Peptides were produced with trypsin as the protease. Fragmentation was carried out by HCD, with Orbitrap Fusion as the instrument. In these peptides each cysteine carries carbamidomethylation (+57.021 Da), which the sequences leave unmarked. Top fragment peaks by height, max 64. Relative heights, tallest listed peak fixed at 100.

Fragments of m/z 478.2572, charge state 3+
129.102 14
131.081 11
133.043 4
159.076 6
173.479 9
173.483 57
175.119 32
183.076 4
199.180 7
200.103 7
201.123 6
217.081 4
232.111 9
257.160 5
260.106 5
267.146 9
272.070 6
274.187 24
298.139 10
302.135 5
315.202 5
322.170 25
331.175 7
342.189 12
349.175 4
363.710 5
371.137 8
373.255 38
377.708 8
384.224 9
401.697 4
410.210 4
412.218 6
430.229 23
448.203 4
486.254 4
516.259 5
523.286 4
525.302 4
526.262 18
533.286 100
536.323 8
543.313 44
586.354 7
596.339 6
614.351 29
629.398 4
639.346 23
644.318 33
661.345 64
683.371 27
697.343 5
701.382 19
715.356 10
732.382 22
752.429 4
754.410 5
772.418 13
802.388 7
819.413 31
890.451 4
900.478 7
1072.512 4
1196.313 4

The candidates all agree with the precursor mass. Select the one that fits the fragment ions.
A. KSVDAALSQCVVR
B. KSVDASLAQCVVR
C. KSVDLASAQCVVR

The answer is KSVDLASAQCVVR, option C.

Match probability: 99%
Ion assignments: 131.081 -> internal AS-28 | 133.043 -> Imm-C(cam) | 159.076 -> internal AS | 175.119 -> y1 | 200.103 -> internal AQ | 232.111 -> internal CV-28 | 257.160 -> y2-17 | 260.106 -> internal CV | 267.146 -> y4^2+ | 274.187 -> y2 | 302.135 -> internal SVD | 315.202 -> b3 | 331.175 -> y5^2+ | 342.189 -> b7-18^2+ | 373.255 -> y3 | 377.708 -> b8-18^2+ | 401.697 -> y7-17^2+ | 410.210 -> y7^2+ | 412.218 -> b4-18 | 430.229 -> b4 | 516.259 -> y4-17 | 525.302 -> b5-18 | 533.286 -> y4 | 543.313 -> b5 | 586.354 -> a6 | 596.339 -> b6-18 | 614.351 -> b6 | 644.318 -> y5-17 | 661.345 -> y5 | 683.371 -> b7-18 | 701.382 -> b7 | 715.356 -> y6-17 | 732.382 -> y6 | 754.410 -> b8-18 | 772.418 -> b8 | 802.388 -> y7-17 | 819.413 -> y7 | 890.451 -> y8 | 900.478 -> b9